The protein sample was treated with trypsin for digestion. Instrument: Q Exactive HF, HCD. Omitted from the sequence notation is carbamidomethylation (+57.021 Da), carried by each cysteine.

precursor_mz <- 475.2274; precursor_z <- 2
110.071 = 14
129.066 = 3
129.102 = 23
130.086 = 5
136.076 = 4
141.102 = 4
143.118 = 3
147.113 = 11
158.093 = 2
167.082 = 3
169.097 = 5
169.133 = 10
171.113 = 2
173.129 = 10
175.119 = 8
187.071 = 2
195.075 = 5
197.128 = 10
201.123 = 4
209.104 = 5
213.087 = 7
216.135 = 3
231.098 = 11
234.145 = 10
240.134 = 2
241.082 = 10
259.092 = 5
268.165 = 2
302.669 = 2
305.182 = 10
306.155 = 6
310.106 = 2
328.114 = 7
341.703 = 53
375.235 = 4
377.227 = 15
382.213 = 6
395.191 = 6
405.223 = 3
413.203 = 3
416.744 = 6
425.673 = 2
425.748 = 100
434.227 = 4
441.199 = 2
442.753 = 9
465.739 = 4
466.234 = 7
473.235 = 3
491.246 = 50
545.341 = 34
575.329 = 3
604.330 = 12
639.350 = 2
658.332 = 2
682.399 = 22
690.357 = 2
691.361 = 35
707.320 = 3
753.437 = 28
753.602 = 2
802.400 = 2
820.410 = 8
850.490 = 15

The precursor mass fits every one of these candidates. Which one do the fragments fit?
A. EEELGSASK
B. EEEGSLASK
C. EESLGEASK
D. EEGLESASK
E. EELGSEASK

The answer is C.

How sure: very strong
Assignments: 147.113 y(1), 234.145 y(2), 305.182 y(3), 434.227 y(4), 491.246 y(5), 604.330 y(6), 302.669 y(6)²⁺, 691.361 y(7), 820.410 y(8), 259.092 b(2), 129.102 y(1)-H2O, 130.086 y(1)-NH3, 216.135 y(2)-H2O, 209.104 y(4)-NH3²⁺, 473.235 y(5)-H2O, 802.400 y(8)-H2O, 241.082 b(2)-H2O, 328.114 b(3)-H2O, 441.199 b(4)-H2O, 231.098 a(2)
Likely interfering peptide: VPAHAVVTR (2+), giving 175.119 y(1), 197.128 b(2), 268.165 b(3), 375.235 y(3), 405.223 b(4), 545.341 y(5), 575.329 b(6), 682.399 y(6), 753.437 y(7), 850.490 y(8)